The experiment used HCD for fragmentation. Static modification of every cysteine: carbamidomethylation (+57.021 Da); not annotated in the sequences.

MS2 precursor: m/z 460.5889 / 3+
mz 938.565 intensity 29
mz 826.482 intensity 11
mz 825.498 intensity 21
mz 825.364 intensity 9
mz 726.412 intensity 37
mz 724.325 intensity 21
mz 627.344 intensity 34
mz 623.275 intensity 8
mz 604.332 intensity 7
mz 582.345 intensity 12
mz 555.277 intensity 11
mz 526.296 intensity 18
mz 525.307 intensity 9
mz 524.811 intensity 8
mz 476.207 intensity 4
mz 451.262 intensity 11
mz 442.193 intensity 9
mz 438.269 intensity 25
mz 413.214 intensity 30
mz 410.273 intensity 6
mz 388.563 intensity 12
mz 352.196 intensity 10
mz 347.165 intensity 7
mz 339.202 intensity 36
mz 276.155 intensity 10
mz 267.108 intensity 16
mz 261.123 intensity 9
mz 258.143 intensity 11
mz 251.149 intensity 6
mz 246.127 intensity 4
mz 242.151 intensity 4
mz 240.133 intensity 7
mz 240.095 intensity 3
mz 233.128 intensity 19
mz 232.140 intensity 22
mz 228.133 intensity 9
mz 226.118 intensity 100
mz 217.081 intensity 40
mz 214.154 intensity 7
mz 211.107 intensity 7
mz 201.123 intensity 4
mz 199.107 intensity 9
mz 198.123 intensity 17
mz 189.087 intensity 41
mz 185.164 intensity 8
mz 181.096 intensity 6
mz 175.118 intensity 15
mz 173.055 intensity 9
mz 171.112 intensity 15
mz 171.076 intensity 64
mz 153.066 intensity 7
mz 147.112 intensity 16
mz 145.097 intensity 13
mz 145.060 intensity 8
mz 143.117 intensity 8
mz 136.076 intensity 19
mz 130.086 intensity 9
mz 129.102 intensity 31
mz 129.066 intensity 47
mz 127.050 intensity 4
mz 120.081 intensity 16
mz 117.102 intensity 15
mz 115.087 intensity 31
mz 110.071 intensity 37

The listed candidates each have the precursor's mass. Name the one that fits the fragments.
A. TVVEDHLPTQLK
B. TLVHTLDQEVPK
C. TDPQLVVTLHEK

It is C, TDPQLVVTLHEK.

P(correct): 99%
Fragment ions: 110.07 -> Imm-H | 129.10 -> y1-H2O | 130.09 -> y1-NH3 | 147.11 -> y1 | 189.09 -> a2 | 217.08 -> b2 | 258.14 -> y2-H2O | 276.16 -> y2 | 339.20 -> internal PQL | 352.20 -> internal TLH | 388.56 -> y10(3+) | 413.21 -> y3 | 438.27 -> internal PQLV | 442.19 -> b4 | 451.26 -> internal VTLH | 524.81 -> y9-H2O(2+) | 525.31 -> y9-NH3(2+) | 526.30 -> y4 | 555.28 -> b5 | 582.35 -> y10(2+) | 627.34 -> y5 | 726.41 -> y6 | 938.57 -> y8